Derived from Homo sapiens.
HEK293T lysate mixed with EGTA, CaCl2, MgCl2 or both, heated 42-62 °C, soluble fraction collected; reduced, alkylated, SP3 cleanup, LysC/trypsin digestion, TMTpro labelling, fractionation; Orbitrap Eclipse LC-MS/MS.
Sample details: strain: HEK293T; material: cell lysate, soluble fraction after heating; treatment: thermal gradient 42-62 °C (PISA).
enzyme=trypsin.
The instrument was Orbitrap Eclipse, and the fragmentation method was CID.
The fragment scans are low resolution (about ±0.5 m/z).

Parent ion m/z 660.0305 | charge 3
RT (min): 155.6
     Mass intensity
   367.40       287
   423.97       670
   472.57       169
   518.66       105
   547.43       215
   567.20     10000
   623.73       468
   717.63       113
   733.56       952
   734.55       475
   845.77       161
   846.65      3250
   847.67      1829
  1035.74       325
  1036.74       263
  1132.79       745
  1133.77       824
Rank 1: (tmtpro)-EIWLPPPQFYEVR
Estimated confidence: fairly high
Modifications: a TMTpro tag on the N-terminus | Theoretical neutral mass: 1977.0685 Da | Mass error: +0.6 ppm | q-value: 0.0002 | Source protein: Acyl-coenzyme A diphosphatase NUDT19 (NUDT19, A8MXV4) | Protein's organism: Homo sapiens | Precursor neutral mass: 1977.070 Da | Stretches of unproven order: E1-I2, P6-R13
Peak identities:
567.20,y9++
846.65,b4+
847.67,b4+ isotope
733.56,b3+
1132.79,y9+
423.97,b4++
734.55,b3+ isotope
623.73,y10++
1035.74,y8+
367.40,b3++
1036.74,y8+ isotope
547.43,b2+